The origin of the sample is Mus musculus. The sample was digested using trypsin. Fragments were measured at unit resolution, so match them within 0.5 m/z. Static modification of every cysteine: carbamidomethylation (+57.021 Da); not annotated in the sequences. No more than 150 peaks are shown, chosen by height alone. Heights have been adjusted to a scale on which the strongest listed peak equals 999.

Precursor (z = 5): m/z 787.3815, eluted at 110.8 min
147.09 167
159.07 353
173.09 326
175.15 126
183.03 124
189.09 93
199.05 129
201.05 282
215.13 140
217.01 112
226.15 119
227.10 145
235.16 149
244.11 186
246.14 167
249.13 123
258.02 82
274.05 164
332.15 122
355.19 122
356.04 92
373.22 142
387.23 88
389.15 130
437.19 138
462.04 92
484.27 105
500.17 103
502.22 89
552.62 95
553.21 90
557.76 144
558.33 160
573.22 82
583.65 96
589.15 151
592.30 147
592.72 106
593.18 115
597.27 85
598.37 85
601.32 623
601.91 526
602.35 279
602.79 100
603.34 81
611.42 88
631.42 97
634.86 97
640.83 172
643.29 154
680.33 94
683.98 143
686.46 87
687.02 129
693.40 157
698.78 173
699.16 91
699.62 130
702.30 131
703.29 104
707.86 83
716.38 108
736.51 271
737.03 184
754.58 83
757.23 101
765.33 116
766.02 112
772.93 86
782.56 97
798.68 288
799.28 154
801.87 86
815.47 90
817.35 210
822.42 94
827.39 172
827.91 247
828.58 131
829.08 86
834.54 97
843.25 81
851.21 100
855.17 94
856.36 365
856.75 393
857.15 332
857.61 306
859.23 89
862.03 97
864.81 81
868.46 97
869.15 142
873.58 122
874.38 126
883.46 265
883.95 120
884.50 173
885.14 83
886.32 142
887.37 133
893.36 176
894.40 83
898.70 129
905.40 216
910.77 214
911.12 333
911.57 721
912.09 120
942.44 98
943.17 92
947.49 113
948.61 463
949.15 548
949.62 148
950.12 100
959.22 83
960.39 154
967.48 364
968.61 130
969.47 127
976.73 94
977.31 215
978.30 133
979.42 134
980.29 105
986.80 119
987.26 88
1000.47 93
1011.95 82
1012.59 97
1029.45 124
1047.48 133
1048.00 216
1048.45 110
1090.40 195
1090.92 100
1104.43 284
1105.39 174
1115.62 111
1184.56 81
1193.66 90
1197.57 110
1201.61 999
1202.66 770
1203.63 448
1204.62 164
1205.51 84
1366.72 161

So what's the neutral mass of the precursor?
The expression (m/z − 1.00728) × 5 evaluates to 3931.871 Da.

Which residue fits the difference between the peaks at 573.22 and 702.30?
Gap of 129.08 observed, consistent with residue mass 129.04 for glutamate (E).

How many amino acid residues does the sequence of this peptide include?
33 residues in total.

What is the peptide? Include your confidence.
LSEDQEDCILYSSWLAEKHTNLVPHGTEKDVYR
Probability: 0.99
Alternatives: n/a

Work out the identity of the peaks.
- 1201.61: y10
- 1202.66: y10 M+1
- 911.57: b23^3
- 601.32: y10^2
- 948.61: y24^3
- 856.75: y22^3
- 967.48: y8
- 159.07: Imm-W
- 911.12: y23^3
- 173.09: a2
- 1104.43: y9 or y19^2
- 201.05: b2
- 977.31: b8
- 817.35: b7
- 1090.40: b9
- 1366.72: b11 or b23^2
- 437.19: y3
- 978.30: b8 M+1
- 702.30: b6
- 968.61: y8 M+1
- 175.15: y1
- 680.33: y5
- 573.22: b5

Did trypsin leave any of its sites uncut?
No cut occurred after K18 and K29, so the count is 2.

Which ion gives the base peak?
The signal at m/z 1201.61 corresponds to y10, namely the last 10 residues (PHGTEKDVYR), charge 1+.

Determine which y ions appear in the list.
y1, y3, y5, y8, y10, y22, y23 and y24.

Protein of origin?
Murinoglobulin-1 (Mug1, P28665), residues 627 to 659.